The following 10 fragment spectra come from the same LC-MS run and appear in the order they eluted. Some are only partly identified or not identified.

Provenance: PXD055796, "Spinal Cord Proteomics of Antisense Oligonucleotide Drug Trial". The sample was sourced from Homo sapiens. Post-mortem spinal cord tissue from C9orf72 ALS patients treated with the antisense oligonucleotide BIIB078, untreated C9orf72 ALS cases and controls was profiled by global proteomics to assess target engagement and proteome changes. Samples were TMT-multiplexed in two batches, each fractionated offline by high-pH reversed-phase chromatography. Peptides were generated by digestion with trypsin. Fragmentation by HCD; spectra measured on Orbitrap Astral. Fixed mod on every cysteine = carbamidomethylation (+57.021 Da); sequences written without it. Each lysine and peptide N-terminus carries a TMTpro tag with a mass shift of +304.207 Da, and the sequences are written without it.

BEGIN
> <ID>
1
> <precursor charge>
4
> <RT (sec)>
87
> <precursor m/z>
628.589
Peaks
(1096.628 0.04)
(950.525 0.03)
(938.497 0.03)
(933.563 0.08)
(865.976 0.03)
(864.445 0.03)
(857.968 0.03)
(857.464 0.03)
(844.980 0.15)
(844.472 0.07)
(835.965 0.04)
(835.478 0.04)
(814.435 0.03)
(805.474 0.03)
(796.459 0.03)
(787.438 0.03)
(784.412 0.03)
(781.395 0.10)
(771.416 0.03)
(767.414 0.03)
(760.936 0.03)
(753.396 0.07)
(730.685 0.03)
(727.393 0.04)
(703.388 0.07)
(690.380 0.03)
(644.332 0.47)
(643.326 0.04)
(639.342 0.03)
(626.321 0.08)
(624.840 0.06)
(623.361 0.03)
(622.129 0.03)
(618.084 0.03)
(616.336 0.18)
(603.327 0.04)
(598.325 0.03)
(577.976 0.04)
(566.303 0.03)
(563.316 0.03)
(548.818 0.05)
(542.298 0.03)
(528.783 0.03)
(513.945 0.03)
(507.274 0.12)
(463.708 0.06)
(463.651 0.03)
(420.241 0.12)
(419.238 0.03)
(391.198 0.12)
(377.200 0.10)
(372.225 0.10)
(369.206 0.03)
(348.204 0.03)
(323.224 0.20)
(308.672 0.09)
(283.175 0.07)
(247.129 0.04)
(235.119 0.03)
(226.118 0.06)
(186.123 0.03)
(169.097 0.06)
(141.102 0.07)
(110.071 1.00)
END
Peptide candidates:
  DSHHPAR(+0.98)TAHYGSLPQK, probability 0.35
Ions assigned: 110.071 -> H immonium, 644.332 -> b3, 616.336 -> a3, 507.274 -> b2, 420.241 -> b1, 391.198 -> b4^2, 781.395 -> b4, 626.321 -> b3-H2O, 933.563 -> y6, 141.102 -> internal PA-CO, 703.388 -> y10^2, 753.396 -> a4, 169.097 -> internal PA, 226.118 -> internal PQ, 548.818 -> y7^2, 1096.628 -> y7, 857.968 -> y13-NH3^2 M+1, 235.119 -> internal HP, 865.976 -> y13^2, 857.464 -> y13-NH3^2

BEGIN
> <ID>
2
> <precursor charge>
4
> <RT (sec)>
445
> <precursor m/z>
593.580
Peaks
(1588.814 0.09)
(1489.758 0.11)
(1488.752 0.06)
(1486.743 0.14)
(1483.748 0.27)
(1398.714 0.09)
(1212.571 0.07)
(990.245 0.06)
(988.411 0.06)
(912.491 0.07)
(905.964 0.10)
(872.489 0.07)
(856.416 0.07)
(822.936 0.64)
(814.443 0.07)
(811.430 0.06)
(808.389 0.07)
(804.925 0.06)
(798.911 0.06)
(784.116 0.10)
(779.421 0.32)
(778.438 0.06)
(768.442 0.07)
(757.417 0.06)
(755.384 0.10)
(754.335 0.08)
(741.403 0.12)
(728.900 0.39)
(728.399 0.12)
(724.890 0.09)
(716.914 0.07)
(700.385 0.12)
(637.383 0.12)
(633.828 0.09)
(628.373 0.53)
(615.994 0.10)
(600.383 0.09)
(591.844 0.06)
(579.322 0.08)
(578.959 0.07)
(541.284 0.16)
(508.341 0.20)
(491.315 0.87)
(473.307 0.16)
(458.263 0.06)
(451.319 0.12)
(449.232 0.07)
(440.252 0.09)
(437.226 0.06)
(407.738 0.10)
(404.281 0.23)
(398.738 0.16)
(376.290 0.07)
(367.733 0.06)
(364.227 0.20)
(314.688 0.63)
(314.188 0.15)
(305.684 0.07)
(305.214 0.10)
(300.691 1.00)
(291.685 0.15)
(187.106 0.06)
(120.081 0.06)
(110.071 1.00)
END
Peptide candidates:
  VSHVSTGGGASLELLEGK, carrying a sodium ion in place of a proton (+21.982 Da) at an undetermined site, probability 0.90
Ions assigned: 110.071 -> H immonium, 491.315 -> b2, 822.936 -> y14^2, 314.688 -> b3^2, 628.373 -> b3, 728.900 -> y12^2, 779.421 -> y13^2, 404.281 -> b1, 508.341 -> y2, 364.227 -> b4^2, 473.307 -> b2-H2O, 398.738 -> b5-H2O^2, 637.383 -> y3, 451.319 -> y1, 700.385 -> y11^2, 407.738 -> b5^2, 305.214 -> cleaved tag, 600.383 -> a3, 579.322 -> b10^2, 305.684 -> b3-H2O^2, 872.489 -> y15^2, 376.290 -> a1, 814.443 -> y14-NH3^2, 811.430 -> b14^2, 458.263 -> b6^2, 187.106 -> internal VS

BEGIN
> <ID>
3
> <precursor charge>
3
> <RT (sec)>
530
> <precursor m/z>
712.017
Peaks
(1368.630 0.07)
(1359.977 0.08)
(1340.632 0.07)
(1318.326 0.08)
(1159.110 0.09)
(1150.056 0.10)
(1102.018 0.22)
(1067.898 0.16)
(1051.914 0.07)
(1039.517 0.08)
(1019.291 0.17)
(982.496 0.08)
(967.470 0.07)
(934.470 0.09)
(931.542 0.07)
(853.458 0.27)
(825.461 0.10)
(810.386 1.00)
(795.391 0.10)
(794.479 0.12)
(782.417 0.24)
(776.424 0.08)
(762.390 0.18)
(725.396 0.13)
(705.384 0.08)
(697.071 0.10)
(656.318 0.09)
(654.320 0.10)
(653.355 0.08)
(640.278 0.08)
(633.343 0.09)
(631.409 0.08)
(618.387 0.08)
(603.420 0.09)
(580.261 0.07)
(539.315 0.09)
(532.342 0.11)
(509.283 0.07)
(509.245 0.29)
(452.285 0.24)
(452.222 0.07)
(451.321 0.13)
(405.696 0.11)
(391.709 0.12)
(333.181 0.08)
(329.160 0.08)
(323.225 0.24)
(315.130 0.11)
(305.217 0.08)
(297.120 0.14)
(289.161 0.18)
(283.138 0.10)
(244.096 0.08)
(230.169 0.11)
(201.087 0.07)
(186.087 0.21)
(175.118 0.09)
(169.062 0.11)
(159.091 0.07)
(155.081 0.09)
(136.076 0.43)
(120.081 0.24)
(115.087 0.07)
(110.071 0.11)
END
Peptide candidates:
  FSWGAEGQR(+0.98)PGFGYGGR, probability 0.90
Ions assigned: 810.386 -> y8, 136.076 -> Y immonium, 509.245 -> y5, 853.458 -> b5, 452.285 -> b1, 120.081 -> F immonium, 782.417 -> b4, 186.087 -> internal GQ, 289.161 -> y3, 297.120 -> internal EGQ-H2O, 725.396 -> b3, 405.696 -> y8^2, 315.130 -> internal EGQ, 654.320 -> b9-NH3^2, 825.461 -> a5, 539.315 -> b2, 175.118 -> y1, 656.318 -> y6, 155.081 -> internal PG, 982.496 -> b6, 1039.517 -> b7, 159.091 -> W immonium, 452.222 -> y4, 201.087 -> internal AE, 967.470 -> y9

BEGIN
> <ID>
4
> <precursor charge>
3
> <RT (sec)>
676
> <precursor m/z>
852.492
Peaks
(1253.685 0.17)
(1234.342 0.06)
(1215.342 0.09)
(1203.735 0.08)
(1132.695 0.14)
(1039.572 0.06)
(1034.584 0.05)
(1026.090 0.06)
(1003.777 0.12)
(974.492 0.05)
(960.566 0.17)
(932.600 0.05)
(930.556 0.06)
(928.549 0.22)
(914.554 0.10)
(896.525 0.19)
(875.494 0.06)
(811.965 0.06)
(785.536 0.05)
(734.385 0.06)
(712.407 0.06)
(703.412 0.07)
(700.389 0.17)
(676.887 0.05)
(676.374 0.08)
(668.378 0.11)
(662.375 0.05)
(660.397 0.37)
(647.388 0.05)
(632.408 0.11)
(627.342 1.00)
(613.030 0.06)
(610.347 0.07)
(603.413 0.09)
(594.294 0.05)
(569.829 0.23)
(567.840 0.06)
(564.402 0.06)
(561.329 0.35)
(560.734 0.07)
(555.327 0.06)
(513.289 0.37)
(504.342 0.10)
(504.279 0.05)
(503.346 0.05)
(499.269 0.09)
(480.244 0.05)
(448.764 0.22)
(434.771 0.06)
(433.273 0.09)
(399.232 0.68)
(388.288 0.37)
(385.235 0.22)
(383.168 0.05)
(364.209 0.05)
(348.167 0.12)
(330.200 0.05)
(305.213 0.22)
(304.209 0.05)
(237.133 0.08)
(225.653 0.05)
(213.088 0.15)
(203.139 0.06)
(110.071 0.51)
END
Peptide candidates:
  QQVHVELDVAKPDLTAAL, probability 0.99
Ions assigned: 627.342 -> b8^2, 399.232 -> b4^2, 110.071 -> H immonium, 513.289 -> b6^2, 660.397 -> b3, 561.329 -> b2, 569.829 -> b7^2, 448.764 -> b5^2, 928.549 -> b11^2, 305.213 -> cleaved tag, 896.525 -> b5, 1253.685 -> b8, 700.389 -> y7, 213.088 -> internal PD, 1132.695 -> y8, 632.408 -> a3, 504.342 -> internal AK, 433.273 -> b1, 603.413 -> internal VAK, 237.133 -> internal VH, 1203.735 -> y9, 203.139 -> y2, 1026.090 -> b13-NH3^2, 712.407 -> b10^2, 504.279 -> b6-H2O^2, 1034.584 -> b13^2, 676.887 -> b9^2

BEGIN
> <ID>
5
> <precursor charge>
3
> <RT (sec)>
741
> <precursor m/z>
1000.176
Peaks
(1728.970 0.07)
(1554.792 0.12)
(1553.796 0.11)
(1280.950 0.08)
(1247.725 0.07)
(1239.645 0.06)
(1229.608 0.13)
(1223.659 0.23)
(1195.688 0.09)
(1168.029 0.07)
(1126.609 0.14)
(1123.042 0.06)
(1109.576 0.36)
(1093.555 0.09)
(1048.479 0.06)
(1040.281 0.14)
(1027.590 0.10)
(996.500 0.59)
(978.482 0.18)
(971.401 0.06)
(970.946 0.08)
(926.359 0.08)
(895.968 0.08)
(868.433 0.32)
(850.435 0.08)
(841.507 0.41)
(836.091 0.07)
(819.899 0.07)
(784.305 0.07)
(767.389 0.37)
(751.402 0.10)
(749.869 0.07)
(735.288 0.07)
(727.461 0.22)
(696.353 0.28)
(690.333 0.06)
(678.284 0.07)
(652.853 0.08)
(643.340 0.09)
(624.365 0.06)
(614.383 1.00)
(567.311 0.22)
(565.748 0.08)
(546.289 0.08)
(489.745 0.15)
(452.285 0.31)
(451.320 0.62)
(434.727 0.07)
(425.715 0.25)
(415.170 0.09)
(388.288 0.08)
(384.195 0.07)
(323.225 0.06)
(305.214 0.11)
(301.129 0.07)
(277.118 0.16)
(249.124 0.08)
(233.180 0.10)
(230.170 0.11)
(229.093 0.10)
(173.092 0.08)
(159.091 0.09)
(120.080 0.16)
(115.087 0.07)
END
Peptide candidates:
  FDEATQLRGGSFEN(+0.98)NWNIYK, probability 0.45
  FDEATQLRGGSFENN(+0.98)WNIYK, probability 0.40
Ions assigned for the leading candidate: 614.383 -> y2, 451.320 -> y1, 996.500 -> b6, 841.507 -> y4, 767.389 -> b4, 1109.576 -> b7, 868.433 -> b5, 452.285 -> b1, 696.353 -> b3, 727.461 -> y3, 567.311 -> b2, 978.482 -> b6-H2O, 277.118 -> internal FE, 120.080 -> F immonium, 305.214 -> cleaved tag, 1027.590 -> y5, 159.091 -> W immonium, 415.170 -> internal NWN, 249.124 -> internal FE-CO, 173.092 -> internal AT, 652.853 -> b9-H2O^2, 850.435 -> b5-H2O, 301.129 -> internal NW, 1239.645 -> y7-NH3

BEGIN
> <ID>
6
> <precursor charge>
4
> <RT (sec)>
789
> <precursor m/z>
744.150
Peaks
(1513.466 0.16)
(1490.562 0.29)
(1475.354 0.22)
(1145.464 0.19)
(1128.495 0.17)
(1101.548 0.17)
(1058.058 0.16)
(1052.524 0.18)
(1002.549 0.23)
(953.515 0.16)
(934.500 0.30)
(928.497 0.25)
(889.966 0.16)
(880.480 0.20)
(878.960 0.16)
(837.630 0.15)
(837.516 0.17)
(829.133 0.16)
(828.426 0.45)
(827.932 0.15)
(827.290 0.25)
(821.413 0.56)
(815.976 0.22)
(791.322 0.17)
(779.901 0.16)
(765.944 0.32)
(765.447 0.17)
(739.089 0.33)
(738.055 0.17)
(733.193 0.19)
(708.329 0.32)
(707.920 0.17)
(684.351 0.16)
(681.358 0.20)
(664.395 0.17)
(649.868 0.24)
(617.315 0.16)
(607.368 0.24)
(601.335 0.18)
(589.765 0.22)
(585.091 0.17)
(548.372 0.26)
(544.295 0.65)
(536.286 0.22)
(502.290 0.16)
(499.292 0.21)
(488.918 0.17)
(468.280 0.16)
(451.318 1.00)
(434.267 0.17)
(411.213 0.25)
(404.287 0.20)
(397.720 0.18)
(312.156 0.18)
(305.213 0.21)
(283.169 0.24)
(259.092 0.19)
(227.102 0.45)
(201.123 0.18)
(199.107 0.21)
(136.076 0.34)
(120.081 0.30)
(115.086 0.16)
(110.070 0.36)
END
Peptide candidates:
  ENCLILAVTPANTDLANSDALK and a sodium ion in place of a proton (+21.982 Da), position not fixed by the fragments, probability 0.40
Ions assigned: 451.318 -> y1, 821.413 -> b4, 828.426 -> y13^2, 708.329 -> b3, 934.500 -> b5, 928.497 -> y15^2, 305.213 -> cleaved tag, 779.901 -> y12^2, 878.960 -> y14^2

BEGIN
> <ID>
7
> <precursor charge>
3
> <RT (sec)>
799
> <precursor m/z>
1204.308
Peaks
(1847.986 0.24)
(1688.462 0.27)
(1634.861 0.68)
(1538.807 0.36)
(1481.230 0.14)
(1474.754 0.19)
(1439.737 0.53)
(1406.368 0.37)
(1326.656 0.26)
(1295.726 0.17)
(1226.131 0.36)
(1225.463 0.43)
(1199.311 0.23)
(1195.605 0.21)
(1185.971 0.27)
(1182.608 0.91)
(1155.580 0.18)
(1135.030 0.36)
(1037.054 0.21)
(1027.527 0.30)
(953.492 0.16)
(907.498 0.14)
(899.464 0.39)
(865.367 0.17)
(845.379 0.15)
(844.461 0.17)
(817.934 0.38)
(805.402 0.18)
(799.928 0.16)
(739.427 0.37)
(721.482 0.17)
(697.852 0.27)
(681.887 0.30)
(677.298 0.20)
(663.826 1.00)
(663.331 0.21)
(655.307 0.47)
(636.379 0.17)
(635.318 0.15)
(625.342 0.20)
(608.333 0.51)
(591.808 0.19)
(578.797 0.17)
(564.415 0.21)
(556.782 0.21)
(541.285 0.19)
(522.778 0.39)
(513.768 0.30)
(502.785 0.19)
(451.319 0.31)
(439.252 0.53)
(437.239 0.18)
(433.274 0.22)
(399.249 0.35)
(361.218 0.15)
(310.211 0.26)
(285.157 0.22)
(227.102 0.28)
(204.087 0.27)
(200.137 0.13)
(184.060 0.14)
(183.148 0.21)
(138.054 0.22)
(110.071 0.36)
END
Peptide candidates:
  YASICQQNGIVPIVEPEILPDGD(-18.01)HDLK, probability 0.15
  YASICQQNGIVPIVEPEILPDGDHD(-18.01)LK, probability 0.15
  YASICQQNGIVPIVEPEILPD(-18.01)GDHDLK, probability 0.10
Localization is not certain.
Ions assigned for the leading candidate: 1182.608 -> y8, 1634.861 -> y12, 439.252 -> internal PIVE, 1439.737 -> b10, 608.333 -> b3-H2O, 899.464 -> b5, 817.934 -> y12^2, 739.427 -> b4, 110.071 -> H immonium, 1538.807 -> b11, 451.319 -> y1, 1027.527 -> b6, 1326.656 -> b9, 310.211 -> internal IVP, 1847.986 -> b14, 285.157 -> internal NGI, 564.415 -> y2, 1037.054 -> y16^2, 591.808 -> y8^2, 1155.580 -> b7, 953.492 -> y6-NH3

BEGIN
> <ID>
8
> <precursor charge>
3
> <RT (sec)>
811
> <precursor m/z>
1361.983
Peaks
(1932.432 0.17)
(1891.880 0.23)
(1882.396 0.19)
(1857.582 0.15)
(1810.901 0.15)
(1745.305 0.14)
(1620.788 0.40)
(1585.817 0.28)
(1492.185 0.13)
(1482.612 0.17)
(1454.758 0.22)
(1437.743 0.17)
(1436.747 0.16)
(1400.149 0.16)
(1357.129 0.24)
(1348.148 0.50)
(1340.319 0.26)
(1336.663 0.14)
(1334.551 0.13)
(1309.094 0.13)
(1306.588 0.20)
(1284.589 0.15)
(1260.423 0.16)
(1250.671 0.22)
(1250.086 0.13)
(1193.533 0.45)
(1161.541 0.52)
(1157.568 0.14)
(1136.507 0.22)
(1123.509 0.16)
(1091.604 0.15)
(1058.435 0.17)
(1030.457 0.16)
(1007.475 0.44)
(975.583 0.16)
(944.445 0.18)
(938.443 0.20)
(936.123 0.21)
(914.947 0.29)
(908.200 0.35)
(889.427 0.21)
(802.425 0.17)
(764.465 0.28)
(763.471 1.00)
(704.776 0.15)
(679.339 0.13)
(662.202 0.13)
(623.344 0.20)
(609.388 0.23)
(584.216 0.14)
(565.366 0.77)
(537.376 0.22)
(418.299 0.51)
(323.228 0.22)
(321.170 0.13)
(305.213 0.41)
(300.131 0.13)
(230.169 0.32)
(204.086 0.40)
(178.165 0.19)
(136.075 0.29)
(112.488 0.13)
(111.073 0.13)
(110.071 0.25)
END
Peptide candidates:
  LFPNSLDQTDM(+15.99)HGDSEYNIMFGPDICGPGTK isolated at M+3, probability 0.45
  LFPNSLDQTDMHGDSEYNIM(+15.99)FGPDICGPGTK isolated at M+3, probability 0.20
Localization is not certain.
Ions assigned for the leading candidate: 565.366 -> b2, 418.299 -> b1, 305.213 -> cleaved tag, 136.075 -> Y immonium, 110.071 -> H immonium, 609.388 -> y3, 1891.880 -> b14, 537.376 -> a2, 1306.588 -> b20-NH3^2, 1810.901 -> y14, 1091.604 -> b7, 1250.086 -> y20^2

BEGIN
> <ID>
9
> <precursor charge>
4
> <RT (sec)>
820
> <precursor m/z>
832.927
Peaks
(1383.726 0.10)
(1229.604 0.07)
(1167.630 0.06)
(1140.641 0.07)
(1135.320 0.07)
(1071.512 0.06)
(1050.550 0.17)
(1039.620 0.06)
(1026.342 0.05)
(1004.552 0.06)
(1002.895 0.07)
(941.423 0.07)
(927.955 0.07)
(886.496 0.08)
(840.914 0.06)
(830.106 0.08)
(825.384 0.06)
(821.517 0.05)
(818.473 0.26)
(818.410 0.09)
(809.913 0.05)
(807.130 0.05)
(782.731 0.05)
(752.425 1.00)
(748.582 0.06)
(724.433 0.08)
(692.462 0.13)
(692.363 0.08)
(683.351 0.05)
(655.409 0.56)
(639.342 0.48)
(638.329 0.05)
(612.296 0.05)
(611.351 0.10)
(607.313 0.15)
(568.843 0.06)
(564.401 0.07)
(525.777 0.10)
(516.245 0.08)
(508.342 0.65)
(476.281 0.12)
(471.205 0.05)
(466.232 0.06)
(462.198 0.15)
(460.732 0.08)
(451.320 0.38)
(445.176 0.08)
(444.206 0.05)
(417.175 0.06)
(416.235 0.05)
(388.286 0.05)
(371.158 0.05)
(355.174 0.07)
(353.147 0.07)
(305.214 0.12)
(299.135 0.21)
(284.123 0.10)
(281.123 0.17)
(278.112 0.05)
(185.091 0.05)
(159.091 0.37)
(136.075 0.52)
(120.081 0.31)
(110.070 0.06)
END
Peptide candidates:
  NGYIPSNYVAPADSIQAEEWYFGK isolated at M+1, probability 0.90
Ions assigned: 752.425 -> b4, 508.342 -> y2, 655.409 -> y3, 136.075 -> Y immonium, 639.342 -> b3, 451.320 -> y1, 159.091 -> W immonium, 120.081 -> F immonium, 818.473 -> y4, 299.135 -> internal PSN, 281.123 -> internal PSN-H2O, 1050.550 -> b7, 462.198 -> internal PSNY, 476.281 -> b2, 305.214 -> cleaved tag, 611.351 -> a3, 1383.726 -> b10, 284.123 -> internal PAD, 724.433 -> a4, 1004.552 -> y5, 278.112 -> internal NY, 371.158 -> internal PADS, 444.206 -> internal DSIQ, 185.091 -> internal PS, 612.296 -> internal PADSIQ

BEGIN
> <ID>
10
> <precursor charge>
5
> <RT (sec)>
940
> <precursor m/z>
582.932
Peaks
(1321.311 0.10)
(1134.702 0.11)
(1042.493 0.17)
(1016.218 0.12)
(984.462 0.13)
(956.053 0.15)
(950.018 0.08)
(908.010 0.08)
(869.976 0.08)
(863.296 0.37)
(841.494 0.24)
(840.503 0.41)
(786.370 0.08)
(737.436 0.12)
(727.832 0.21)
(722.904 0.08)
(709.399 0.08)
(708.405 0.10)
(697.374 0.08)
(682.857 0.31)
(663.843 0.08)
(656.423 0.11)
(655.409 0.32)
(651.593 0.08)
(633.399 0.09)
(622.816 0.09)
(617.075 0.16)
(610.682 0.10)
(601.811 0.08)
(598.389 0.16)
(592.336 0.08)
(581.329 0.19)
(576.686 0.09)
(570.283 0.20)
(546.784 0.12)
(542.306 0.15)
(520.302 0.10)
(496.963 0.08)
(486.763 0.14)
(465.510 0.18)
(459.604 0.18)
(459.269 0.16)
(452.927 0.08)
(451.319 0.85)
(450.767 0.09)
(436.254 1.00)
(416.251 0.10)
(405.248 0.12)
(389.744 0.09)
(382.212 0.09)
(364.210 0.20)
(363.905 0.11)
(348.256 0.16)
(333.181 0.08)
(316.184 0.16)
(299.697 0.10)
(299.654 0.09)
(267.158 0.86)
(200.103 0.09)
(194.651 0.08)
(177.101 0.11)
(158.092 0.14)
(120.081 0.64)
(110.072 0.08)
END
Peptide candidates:
  MPPPLPTRVDFSLAGALN(+0.98)AGFK isolated at M+2, probability 0.60
Ions assigned: 436.254 -> b1, 451.319 -> y1, 120.081 -> F immonium, 840.503 -> b5, 655.409 -> y3, 598.389 -> y2, 405.248 -> internal PPPL, 299.697 -> y2^2, 200.103 -> internal AGA, 869.976 -> b13-NH3^2, 709.399 -> b4-H2O